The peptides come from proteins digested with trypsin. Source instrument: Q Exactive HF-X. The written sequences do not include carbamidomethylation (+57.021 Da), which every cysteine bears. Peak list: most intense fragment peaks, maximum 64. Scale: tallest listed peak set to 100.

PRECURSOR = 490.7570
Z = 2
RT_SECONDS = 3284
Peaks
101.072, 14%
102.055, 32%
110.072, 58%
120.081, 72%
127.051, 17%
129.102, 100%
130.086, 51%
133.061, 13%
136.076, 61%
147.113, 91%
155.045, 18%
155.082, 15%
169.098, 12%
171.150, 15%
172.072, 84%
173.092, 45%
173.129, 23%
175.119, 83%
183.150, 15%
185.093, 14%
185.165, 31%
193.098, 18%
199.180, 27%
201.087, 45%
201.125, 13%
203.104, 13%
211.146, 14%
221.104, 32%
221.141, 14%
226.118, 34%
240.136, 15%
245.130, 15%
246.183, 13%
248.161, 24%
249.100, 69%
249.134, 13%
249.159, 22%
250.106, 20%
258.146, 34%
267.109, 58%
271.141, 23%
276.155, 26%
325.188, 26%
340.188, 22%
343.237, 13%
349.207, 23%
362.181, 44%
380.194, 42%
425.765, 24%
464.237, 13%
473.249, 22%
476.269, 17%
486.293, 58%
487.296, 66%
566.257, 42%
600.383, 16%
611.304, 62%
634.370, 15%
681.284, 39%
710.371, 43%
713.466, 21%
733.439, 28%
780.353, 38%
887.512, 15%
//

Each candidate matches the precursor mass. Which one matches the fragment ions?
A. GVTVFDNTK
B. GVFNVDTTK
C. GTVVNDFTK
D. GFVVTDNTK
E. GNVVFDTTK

E. The number of matched b and y ions is 4 for A, 4 for B, 4 for C, 2 for D and 8 for E.

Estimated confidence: 99%
Peak annotations: 120.081 [Imm-F], 129.102 [y1-H2O], 130.086 [y1-NH3], 147.113 [y1], 155.045 [b2-NH3], 172.072 [b2], 248.161 [y2], 271.141 [b3], 349.207 [y3], 464.237 [y4], 611.304 [y5], 710.371 [y6]